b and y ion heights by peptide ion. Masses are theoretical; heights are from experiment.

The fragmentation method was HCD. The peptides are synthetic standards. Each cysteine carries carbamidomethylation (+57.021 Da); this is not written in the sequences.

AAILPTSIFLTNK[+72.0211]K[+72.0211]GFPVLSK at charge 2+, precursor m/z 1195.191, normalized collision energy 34
1622.915	99 <y_13>
1362.763	118 <y_11>
1261.715	123 <y_10>
947.556	123 <y_8>
747.440	247 <y_7>
543.350	647 <y_5>
369.250	105 <b_4>
347.229	291 <y_3>
256.166	999 <b_3>
234.145	178 <y_2>
147.113	137 <y_1>
143.081	123 <b_2>

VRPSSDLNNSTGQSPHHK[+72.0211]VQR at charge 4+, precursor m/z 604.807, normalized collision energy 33
1060.565	122 <y_8>
983.490	38 <b_9>
973.533	201 <y_7>
876.480	50 <y_6>
869.448	339 <b_8>
831.409	67 <y_14++>
774.387	184 <y_13++>
755.405	331 <b_7>
739.421	215 <y_5>
717.366	367 <y_12++>
673.850	504 <y_11++>
642.321	999 <b_6>
623.326	623 <y_10++>
602.362	126 <y_4>
535.765	36 <b_10++>
530.786	145 <y_8++>
527.294	81 <b_5>
492.249	44 <b_9++>
487.270	212 <y_7++>
440.262	54 <b_4>
438.744	118 <y_6++>
402.246	71 <y_3>
370.214	77 <y_5++>
321.664	75 <b_6++>
303.178	47 <y_2>
256.177	120 <b_2>
175.119	73 <y_1>

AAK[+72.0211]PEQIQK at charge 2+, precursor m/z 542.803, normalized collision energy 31
1013.563	2 <y_8>
942.525	80 <y_7>
938.494	8 <b_8>
810.436	1 <b_7>
742.409	999 <y_6>
645.357	42 <y_5>
569.293	15 <b_5>
516.314	66 <y_4>
471.766	209 <y_7++>
440.250	38 <b_4>
388.255	49 <y_3>
371.708	37 <y_6++>
343.198	522 <b_3>
275.171	59 <y_2>
147.113	116 <y_1>
143.081	113 <b_2>

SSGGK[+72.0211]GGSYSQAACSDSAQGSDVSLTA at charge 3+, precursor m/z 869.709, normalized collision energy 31
1468.622	2 <y_15>
1397.585	7 <y_14>
1237.554	5 <y_13>
1210.533	159 <b_13>
1209.011	1 <b_25++>
1150.522	12 <y_12>
1139.496	83 <b_12>
1068.459	116 <b_11>
1035.495	12 <y_11>
948.463	1 <y_10>
940.401	72 <b_10>
877.426	30 <y_9>
865.850	37 <b_18++>
853.369	177 <b_9>
786.815	5 <b_16++>
749.368	1 <y_8>
690.305	66 <b_8>
605.770	63 <b_13++>
605.314	7 <y_6>
603.273	58 <b_7>
570.252	338 <b_12++>
546.252	54 <b_6>
534.733	14 <b_11++>
490.287	3 <y_5>
489.230	239 <b_5>
470.704	111 <b_10++>
427.188	64 <b_9++>
304.187	43 <y_3>
289.114	35 <b_4>
232.093	23 <b_3>
191.103	999 <y_2>
175.071	43 <b_2>

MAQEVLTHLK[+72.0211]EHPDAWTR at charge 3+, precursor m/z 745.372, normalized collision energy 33
1324.664	230 <y_10>
1211.580	357 <y_9>
1016.516	175 <y_16++>
1011.464	229 <y_8>
952.487	321 <y_15++>
887.965	584 <y_14++>
882.422	390 <y_7>
838.431	404 <y_13++>
781.889	285 <y_12++>
745.377	996 <b_12++>
745.363	996 <y_6>
731.365	542 <y_11++>
672.339	433 <b_6>
533.283	297 <y_4>
460.186	179 <b_4>
331.143	184 <b_3>
203.085	224 <b_2>
175.119	999 <y_1>

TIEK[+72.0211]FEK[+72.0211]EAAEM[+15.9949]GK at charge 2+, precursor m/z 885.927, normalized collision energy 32
1227.556	27 <y_10>
1080.488	80 <y_9>
951.445	402 <y_8>
835.403	9 <y_13++>
820.409	68 <b_6>
778.861	19 <y_12++>
751.329	666 <y_7>
714.340	97 <y_11++>
691.366	107 <b_5>
622.286	670 <y_6>
614.282	37 <y_10++>
610.806	19 <b_9++>
551.249	665 <y_5>
544.298	467 <b_4>
540.747	31 <y_9++>
510.766	3 <b_7++>
480.212	557 <y_4>
476.226	59 <y_8++>
351.170	560 <y_3>
344.182	349 <b_3>
215.139	999 <b_2>
204.134	378 <y_2>
147.113	105 <y_1>

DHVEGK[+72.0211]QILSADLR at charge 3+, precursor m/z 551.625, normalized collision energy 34
979.484	158 <b_8>
915.526	65 <y_8>
866.400	557 <b_7>
787.467	275 <y_7>
738.342	525 <b_6>
674.383	909 <y_6>
561.299	999 <y_5>
538.226	94 <b_5>
490.246	35 <b_8++>
481.204	209 <b_4>
474.267	127 <y_4>
433.704	102 <b_7++>
403.230	93 <y_3>
369.674	190 <b_6++>
352.162	269 <b_3>
337.695	12 <y_6++>
288.203	956 <y_2>
281.153	14 <y_5++>
253.093	273 <b_2>
175.119	275 <y_1>

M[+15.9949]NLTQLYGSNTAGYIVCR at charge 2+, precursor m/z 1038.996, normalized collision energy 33
1197.568	378 <y_11>
880.423	33 <b_7>
767.387	100 <y_6>
717.360	129 <b_6>
604.276	131 <b_5>
476.217	210 <b_4>
375.170	969 <b_3>
262.086	999 <b_2>
175.119	445 <y_1>